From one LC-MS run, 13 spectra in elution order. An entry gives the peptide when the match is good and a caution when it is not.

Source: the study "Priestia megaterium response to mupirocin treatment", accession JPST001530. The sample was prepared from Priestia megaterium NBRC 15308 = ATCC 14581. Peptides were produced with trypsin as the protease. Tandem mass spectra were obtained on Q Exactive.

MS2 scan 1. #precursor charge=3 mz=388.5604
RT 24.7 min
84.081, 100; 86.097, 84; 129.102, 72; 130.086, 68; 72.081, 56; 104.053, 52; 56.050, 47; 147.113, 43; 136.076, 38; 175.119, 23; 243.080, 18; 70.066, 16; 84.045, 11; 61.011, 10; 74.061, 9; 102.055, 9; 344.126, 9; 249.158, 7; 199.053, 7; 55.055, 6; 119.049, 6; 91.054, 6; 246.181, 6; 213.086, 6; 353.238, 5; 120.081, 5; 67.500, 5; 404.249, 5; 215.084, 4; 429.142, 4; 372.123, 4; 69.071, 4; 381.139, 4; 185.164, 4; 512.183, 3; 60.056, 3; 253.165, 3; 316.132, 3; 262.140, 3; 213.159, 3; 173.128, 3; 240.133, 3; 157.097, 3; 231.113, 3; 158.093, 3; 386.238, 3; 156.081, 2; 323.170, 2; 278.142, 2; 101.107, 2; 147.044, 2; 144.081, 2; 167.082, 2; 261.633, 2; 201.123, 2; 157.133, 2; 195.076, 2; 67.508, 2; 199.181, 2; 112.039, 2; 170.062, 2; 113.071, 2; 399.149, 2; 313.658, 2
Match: TKTVVLPYDK (confidence 75%) or something unlisted (confidence 25%)
Peak labels: y1 +K = 147.113 | y1++ = 74.061 | y2 +D = 262.140 | y4++ +PY = 261.633 | y1-H2O = 129.102 | y1-NH3 = 130.086 | b3-H2O++ = 157.097 | immonium P = 70.066 | immonium V = 72.081 | immonium K-NH3 = 84.081 | immonium L/I = 86.097 | immonium K = 101.107 | immonium Y = 136.076

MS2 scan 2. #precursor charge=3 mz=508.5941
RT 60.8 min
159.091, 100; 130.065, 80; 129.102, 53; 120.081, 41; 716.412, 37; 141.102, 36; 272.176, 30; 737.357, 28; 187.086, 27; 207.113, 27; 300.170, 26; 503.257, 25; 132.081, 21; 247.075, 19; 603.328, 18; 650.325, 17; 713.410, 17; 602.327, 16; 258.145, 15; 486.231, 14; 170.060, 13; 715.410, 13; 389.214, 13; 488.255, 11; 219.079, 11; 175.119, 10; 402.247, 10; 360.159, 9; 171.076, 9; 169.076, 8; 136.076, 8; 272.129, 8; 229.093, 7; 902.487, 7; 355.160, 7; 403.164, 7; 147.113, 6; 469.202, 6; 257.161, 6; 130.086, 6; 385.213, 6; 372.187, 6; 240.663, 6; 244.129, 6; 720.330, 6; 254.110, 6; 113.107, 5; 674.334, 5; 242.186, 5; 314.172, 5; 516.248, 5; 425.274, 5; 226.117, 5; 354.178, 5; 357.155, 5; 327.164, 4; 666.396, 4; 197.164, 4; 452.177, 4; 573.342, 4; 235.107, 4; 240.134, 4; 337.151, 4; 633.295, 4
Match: LKDMLWSFNNQK (confidence 99%)
Modified residues: none
Molecular formula: C69H106N18O19S
Protein's organism: Priestia megaterium
Peak labels: y1 +K = 147.113 | y3 +NQ = 389.214 | y4 +N = 503.257 | y5 +F = 650.325 | y6 +S = 737.357 | b2 +LK = 242.186 | b4 +DM = 488.255 | y1-H2O = 129.102 | y1-NH3 = 130.086 | y2-H2O = 257.161 | y2-NH3 = 258.145 | y3-NH3 = 372.187 | y4-NH3 = 486.231 | y5-NH3 = 633.295 | y6-NH3 = 720.330 | int(DML) = 360.159 | immonium F = 120.081 | immonium W = 159.091

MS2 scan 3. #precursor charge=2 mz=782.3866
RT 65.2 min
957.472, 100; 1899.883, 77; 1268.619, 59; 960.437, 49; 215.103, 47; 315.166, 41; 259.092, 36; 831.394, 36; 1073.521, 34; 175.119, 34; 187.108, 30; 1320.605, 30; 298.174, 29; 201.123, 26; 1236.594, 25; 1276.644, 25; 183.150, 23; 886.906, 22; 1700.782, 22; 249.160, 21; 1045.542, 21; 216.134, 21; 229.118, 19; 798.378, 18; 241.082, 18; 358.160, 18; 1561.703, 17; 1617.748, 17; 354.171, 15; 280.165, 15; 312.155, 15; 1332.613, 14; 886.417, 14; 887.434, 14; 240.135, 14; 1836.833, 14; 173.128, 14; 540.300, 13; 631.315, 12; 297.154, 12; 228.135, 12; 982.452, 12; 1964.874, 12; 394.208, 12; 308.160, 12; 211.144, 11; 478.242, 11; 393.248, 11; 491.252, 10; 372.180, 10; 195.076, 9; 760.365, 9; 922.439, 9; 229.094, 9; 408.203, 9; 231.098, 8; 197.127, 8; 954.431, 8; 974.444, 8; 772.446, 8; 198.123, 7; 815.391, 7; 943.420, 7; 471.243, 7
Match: DVLYIEAENNVER (confidence 99%)
Modified residues: none
Molecular formula: C67H106N18O25
Peak labels: y1 +R = 175.119 | y5 = 631.315 | y6 +E = 760.365 | y7 +A = 831.394 | y8 +E = 960.437 | y9 +I = 1073.521 | y10 +Y = 1236.594 | b2 +DV = 215.103 | b4 +LY = 491.252 | y8-NH3 = 943.420 | a2 = 187.108

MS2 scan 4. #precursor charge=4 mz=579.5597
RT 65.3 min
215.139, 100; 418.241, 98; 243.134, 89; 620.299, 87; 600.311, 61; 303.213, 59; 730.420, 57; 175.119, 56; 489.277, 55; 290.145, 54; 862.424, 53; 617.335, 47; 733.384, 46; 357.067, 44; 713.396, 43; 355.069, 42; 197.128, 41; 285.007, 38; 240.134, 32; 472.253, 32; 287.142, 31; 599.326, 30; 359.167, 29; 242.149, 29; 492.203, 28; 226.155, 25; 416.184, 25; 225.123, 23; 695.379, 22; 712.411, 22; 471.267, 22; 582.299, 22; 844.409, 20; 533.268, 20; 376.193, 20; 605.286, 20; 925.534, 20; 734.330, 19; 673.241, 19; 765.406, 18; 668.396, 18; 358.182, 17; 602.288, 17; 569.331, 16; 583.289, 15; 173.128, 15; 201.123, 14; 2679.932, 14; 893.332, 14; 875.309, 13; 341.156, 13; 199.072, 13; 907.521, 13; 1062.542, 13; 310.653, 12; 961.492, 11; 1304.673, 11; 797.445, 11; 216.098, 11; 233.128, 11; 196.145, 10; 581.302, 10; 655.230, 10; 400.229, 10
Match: [Acetyl]-MIEIEKPKIETVEISDDRK (confidence 99%)
Modified residues: acetylation on the N-terminus
Molecular formula: C100H171N25O35S
Protein's organism: Priestia megaterium
Peak labels: y2 +RK = 303.213 | y3 +D = 418.241 | y4 +D = 533.268 | y5 +S = 620.299 | y5++ = 310.653 | y6 +I = 733.384 | y7 +E = 862.424 | y8 +V = 961.492 | y9 +T = 1062.542 | y11 +IE = 1304.673 | y13++ +PK = 765.406 | b2 +[Acetyl]-MI = 287.142 | b3 +E = 416.184 | y3-H2O = 400.229 | y5-H2O = 602.288 | y7-H2O = 844.409 | int(PKIET) = 569.331 | int(PKIETV) = 668.396

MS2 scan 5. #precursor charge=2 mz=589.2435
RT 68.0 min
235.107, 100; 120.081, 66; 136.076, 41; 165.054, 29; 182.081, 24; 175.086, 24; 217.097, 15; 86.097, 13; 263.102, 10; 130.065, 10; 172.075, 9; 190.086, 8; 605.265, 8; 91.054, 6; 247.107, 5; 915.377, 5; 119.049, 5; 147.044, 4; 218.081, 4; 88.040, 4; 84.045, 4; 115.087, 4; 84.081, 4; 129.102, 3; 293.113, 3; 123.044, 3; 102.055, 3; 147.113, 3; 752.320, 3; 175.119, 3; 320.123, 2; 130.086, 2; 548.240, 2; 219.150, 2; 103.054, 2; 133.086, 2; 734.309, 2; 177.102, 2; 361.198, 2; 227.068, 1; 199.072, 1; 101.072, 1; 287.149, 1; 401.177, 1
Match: DFGFREDEY (confidence 90%)
Modified residues: none
Molecular formula: C53H68N12O19
Protein's organism: Priestia megaterium
Peak labels: y1 +Y = 182.081 | y7 = 915.377 | b2 +DF = 263.102 | b3 +G = 320.123 | y2-H2O = 293.113 | a1 = 88.040 | a2 = 235.107 | int(GFR) = 361.198 | int(RED) = 401.177 | immonium E-H2O = 84.045 | immonium E = 102.055 | immonium F = 120.081 | immonium Y = 136.076

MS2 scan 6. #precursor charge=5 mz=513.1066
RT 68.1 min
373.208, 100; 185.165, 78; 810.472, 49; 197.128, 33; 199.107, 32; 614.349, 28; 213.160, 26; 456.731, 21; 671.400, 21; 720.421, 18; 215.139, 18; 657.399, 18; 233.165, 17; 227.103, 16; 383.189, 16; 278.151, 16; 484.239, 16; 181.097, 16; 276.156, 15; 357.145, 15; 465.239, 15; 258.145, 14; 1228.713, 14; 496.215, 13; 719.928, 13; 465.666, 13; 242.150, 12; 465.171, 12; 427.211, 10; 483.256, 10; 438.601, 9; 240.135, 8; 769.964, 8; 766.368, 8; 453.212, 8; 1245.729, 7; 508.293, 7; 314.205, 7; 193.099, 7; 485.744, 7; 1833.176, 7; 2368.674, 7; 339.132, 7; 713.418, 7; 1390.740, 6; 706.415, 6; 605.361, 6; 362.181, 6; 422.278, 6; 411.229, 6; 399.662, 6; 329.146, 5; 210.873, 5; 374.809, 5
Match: VLTPPPVKVEALKHEIPVLQPEK (confidence 90%)
Modified residues: none
Molecular formula: C120H201N29O32
Protein's organism: Priestia megaterium
Peak labels: y2 +EK = 276.156 | y3 +P = 373.208 | y5 +LQ = 614.349 | y6 +V = 713.418 | y7 +P = 810.472 | b2 +VL = 213.160 | b3 +T = 314.205 | b6 +PPP = 605.361 | y2-H2O = 258.145 | y4-H2O = 483.256 | y4-NH3 = 484.239 | a2 = 185.165 | int(TP-H2O) = 181.097 | int(PV) = 197.128 | int(TP) = 199.107 | int(LT) = 215.139 | int(PE) = 227.103 | int(LQ) = 242.150 | int(PPVK) = 422.278

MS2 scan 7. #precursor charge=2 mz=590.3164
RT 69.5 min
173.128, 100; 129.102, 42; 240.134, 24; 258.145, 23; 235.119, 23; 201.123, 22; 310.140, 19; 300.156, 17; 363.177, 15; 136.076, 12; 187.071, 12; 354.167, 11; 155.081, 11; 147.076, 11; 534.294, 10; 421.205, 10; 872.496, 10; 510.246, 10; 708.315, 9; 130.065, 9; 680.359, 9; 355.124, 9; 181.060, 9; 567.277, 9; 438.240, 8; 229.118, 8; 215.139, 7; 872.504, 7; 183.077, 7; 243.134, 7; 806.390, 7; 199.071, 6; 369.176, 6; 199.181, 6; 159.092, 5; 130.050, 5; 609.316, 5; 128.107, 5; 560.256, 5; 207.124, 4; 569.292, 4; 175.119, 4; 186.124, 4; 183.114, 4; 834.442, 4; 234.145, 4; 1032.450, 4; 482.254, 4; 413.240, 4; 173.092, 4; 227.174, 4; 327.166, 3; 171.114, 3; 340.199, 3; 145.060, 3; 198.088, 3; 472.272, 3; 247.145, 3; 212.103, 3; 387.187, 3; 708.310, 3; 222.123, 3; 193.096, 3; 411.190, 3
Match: SIGELIEKYQ (confidence 99%)
Modified residues: none
Molecular formula: C53H86N12O18
Protein's organism: Priestia megaterium
Peak labels: y1 +Q = 147.076 | y2 +Y = 310.140 | y4 +EK = 567.277 | y5 +I = 680.359 | b2 +SI = 201.123 | b3 +G = 258.145 | b4 +E = 387.187 | y1-NH3 = 130.050 | y3-NH3 = 421.205 | b2-H2O = 183.114 | b3-H2O = 240.134 | b4-H2O = 369.176 | a2 = 173.128 | int(IG) = 171.114 | int(GE) = 187.071 | int(LI-CO) = 199.181 | int(EL-CO) = 215.139 | int(LI) = 227.174 | int(EL) = 243.134 | int(IGE) = 300.156 | int(IGEL) = 413.240 | int(IEKY) = 534.294 | immonium Y = 136.076

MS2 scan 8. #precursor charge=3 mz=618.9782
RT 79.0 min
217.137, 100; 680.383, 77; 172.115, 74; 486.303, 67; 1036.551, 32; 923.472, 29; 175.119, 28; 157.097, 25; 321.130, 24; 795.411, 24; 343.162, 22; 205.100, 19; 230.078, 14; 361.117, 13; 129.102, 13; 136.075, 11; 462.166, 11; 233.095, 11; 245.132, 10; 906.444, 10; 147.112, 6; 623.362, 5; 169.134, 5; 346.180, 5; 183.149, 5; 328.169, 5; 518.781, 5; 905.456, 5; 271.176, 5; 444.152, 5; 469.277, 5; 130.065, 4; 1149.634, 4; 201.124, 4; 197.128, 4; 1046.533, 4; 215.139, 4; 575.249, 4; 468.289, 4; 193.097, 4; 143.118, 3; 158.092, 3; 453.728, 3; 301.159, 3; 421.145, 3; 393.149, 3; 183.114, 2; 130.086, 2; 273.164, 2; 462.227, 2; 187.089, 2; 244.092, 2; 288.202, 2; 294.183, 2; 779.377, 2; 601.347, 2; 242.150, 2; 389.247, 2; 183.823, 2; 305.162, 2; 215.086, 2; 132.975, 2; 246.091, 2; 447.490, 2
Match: MITMNDIIQDGHPTLR (confidence 99%)
Modified residues: none
Molecular formula: C78H131N23O25S2
Protein's organism: Priestia megaterium
Peak labels: y1 +R = 175.119 | y2 +L = 288.202 | y3 +T = 389.247 | y4 +P = 486.303 | y5 +H = 623.362 | y6 +G = 680.383 | y7 +D = 795.411 | y8 +Q = 923.472 | y9 +I = 1036.551 | y9++ = 518.781 | y10 +I = 1149.634 | b2 +MI = 245.132 | b3 +T = 346.180 | y1-NH3 = 158.092 | y2-NH3 = 271.176 | y4-H2O = 468.289 | y4-NH3 = 469.277 | y8-H2O = 905.456 | y8-NH3 = 906.444 | y8-NH3++ = 453.728 | b3-H2O = 328.169 | a2 = 217.137 | int(IT-H2O) = 197.128 | int(TM-CO) = 205.100 | int(TM-H2O) = 215.086 | int(IT) = 215.139 | int(ND) = 230.078 | int(TM) = 233.095 | int(IQ) = 242.150 | int(QD) = 244.092 | int(MN) = 246.091 | int(NDI) = 343.162 | int(MND) = 361.117 | int(TMND) = 462.166

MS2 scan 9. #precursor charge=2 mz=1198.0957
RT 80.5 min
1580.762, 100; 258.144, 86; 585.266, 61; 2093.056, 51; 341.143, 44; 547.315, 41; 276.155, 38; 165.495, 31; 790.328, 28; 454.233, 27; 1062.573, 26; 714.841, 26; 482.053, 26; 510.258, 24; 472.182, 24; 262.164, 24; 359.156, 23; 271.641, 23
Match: MTEGAILVTNSTDRDMISAIEK (confidence 60%) or something unlisted (confidence 40%)
Peak labels: y2 +EK = 276.155 | y5 +SAI = 547.315 | y9 = 1062.573 | y14 = 1580.762 | y2-H2O = 258.144 | b5-H2O = 472.182 | b6-H2O = 585.266 | int(TEGA) = 359.156

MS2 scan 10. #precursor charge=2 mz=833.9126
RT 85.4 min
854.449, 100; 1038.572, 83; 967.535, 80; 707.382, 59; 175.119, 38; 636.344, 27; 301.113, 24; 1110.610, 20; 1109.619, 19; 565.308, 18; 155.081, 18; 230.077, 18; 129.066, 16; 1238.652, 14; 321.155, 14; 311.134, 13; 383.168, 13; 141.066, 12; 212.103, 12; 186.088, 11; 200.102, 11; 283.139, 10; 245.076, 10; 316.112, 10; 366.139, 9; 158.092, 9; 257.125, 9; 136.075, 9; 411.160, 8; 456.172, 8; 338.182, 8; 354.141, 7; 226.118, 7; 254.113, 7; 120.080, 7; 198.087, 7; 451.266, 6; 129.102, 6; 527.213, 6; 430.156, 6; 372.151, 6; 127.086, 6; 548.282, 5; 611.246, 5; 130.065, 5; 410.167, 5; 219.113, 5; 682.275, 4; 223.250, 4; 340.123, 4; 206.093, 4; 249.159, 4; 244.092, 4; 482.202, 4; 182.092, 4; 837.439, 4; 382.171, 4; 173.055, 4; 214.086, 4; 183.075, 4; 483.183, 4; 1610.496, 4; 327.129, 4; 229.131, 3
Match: GAAGGDEAALFAANLYR (confidence 95%)
Modified residues: none
Molecular formula: C73H111N21O24
Protein's organism: Priestia megaterium
Peak labels: y1 +R = 175.119 | y2 +Y = 338.182 | y3 +L = 451.266 | y4 +N = 565.308 | y5 +A = 636.344 | y6 +A = 707.382 | y7 +F = 854.449 | y8 +L = 967.535 | y9 +A = 1038.572 | y10 +A = 1109.619 | y11 +E = 1238.652 | b2 +GA = 129.066 | b3 +A = 200.102 | b4 +G = 257.125 | y1-NH3 = 158.092 | y2-NH3 = 321.155 | y4-NH3 = 548.282 | b3-H2O = 182.092 | b6-H2O = 411.160 | b8-H2O = 611.246 | b9-H2O = 682.275 | a4 = 229.131 | int(GD) = 173.055 | int(AN) = 186.088 | int(FA) = 219.113 | int(GGD) = 230.077 | int(DE) = 245.076 | int(AGGD) = 301.113 | int(DEA) = 316.112 | immonium F = 120.080 | immonium Y = 136.075

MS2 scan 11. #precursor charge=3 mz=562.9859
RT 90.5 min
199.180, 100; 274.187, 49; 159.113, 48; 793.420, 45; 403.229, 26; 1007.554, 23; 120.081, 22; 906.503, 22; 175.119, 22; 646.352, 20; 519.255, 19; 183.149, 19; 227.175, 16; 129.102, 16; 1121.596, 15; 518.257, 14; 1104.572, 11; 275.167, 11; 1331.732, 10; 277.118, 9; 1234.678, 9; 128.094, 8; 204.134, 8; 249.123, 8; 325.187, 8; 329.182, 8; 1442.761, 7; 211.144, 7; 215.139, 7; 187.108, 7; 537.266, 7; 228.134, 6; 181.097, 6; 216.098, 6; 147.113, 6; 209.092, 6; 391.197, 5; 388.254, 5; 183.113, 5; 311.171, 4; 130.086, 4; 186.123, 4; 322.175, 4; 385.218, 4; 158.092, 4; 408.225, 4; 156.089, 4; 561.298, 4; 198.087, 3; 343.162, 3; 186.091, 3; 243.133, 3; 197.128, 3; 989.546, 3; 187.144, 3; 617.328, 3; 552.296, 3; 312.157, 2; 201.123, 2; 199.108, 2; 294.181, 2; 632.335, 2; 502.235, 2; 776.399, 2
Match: LIEPLNTLFKDEVR (confidence 99%)
Modified residues: none
Molecular formula: C77H127N19O23
Protein's organism: Priestia megaterium
Peak labels: y1 +R = 175.119 | y2 +V = 274.187 | y3 +E = 403.229 | y4 +D = 518.257 | y5 +K = 646.352 | y6 +F = 793.420 | y7 +L = 906.503 | y8 +T = 1007.554 | y9 +N = 1121.596 | y9++ = 561.298 | y10 +L = 1234.678 | y11 +P = 1331.732 | b2 +LI = 227.175 | y1-NH3 = 158.092 | y3-H2O = 385.218 | y6-NH3 = 776.399 | y8-H2O = 989.546 | y9-NH3 = 1104.572 | y9-H2O++ = 552.296 | y12-H2O = 1442.761 | a2 = 199.180 | int(PL-CO) = 183.149 | int(TL-CO) = 187.144 | int(TL-H2O) = 197.128 | int(NT-H2O) = 198.087 | int(PL) = 211.144 | int(TL) = 215.139 | int(NT) = 216.098 | int(LN) = 228.134 | int(IE) = 243.133 | int(LNT-H2O) = 311.171 | int(PLN) = 325.187 | int(LNT) = 329.182 | int(FKD) = 391.197 | immonium F = 120.081

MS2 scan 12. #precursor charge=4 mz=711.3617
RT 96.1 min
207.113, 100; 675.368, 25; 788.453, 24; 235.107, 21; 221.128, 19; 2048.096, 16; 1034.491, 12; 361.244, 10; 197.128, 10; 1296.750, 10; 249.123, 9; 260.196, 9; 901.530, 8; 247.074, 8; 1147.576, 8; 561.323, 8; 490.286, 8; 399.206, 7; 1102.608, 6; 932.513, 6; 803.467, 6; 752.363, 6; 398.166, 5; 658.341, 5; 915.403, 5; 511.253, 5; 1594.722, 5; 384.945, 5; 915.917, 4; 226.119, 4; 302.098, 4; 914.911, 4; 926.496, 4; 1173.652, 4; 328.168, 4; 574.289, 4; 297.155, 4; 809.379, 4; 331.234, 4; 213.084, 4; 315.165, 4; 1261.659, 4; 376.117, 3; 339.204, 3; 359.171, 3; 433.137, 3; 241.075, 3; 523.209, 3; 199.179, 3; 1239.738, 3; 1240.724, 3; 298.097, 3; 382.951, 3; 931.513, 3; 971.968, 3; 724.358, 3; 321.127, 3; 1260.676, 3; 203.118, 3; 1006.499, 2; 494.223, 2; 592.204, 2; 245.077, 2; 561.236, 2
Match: SFMDEGKPVMAICHGPQLLINAETLK (confidence 99%)
Modified residues: none
Molecular formula: C125H204N32O37S3
Protein's organism: Priestia megaterium
Peak labels: y2 +LK = 260.196 | y3 +T = 361.244 | y4 +E = 490.286 | y5 +A = 561.323 | y6 +N = 675.368 | y7 +I = 788.453 | y8 +L = 901.530 | y11 +PQL = 1239.738 | y12 +G = 1296.750 | y17++ = 926.496 | y19 +PV = 2048.096 | b2 +SF = 235.107 | b7++ = 398.166 | b17++ = 914.911 | y6-NH3 = 658.341 | b5-H2O = 592.204 | a2 = 207.113 | int(PV) = 197.128 | int(PQ) = 226.119 | int(CH) = 241.075 | int(DE) = 245.077 | int(MD) = 247.074 | int(EGK-H2O) = 297.155 | int(CHG) = 298.097 | int(DEG) = 302.098 | int(EGK) = 315.165 | int(PVM) = 328.168 | int(PQL) = 339.204 | int(MDE) = 376.117 | int(PVMA) = 399.206 | int(MDEG) = 433.137

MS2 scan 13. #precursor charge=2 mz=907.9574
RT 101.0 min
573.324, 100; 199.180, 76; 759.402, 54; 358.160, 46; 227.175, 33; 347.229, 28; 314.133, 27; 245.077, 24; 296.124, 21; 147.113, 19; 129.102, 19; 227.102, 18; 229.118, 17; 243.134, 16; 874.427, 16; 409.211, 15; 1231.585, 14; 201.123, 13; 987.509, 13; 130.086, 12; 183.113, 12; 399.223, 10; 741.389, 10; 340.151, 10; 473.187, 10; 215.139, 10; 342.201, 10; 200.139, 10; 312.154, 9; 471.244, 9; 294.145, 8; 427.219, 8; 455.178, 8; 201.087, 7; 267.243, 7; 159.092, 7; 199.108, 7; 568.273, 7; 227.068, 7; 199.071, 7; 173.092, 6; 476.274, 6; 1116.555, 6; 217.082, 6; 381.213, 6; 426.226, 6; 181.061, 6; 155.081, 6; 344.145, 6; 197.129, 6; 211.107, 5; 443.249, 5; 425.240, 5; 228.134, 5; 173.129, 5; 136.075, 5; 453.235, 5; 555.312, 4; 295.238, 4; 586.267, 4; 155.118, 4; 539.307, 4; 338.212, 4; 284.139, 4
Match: LLEDLDELDWPESIK (confidence 99%)
Modified residues: none
Molecular formula: C82H127N17O29
Protein's organism: Priestia megaterium
Peak labels: y1 +K = 147.113 | y3 +SI = 347.229 | y4 +E = 476.274 | y5 +P = 573.324 | y6 +W = 759.402 | y7 +D = 874.427 | y8 +L = 987.509 | y9 +E = 1116.555 | y10 +D = 1231.585 | b2 +LL = 227.175 | b4 +ED = 471.244 | y1-H2O = 129.102 | y1-NH3 = 130.086 | y5-H2O = 555.312 | y6-H2O = 741.389 | b4-H2O = 453.235 | a2 = 199.180 | a4 = 443.249 | int(SI-CO) = 173.129 | int(SI-H2O) = 183.113 | int(ES-H2O) = 199.071 | int(PE-CO) = 199.108 | int(SI) = 201.123 | int(LE-CO) = 215.139 | int(ES) = 217.082 | int(ED-H2O) = 227.068 | int(PE) = 227.102 | int(DL) = 229.118 | int(LE) = 243.134 | int(ED) = 245.077 | int(WP) = 284.139 | int(PES-H2O) = 296.124 | int(PES) = 314.133 | int(LED-H2O) = 340.151 | int(DLD) = 344.145 | int(LED) = 358.160 | int(PESI) = 427.219 | int(EDLD) = 473.187 | immonium W = 159.092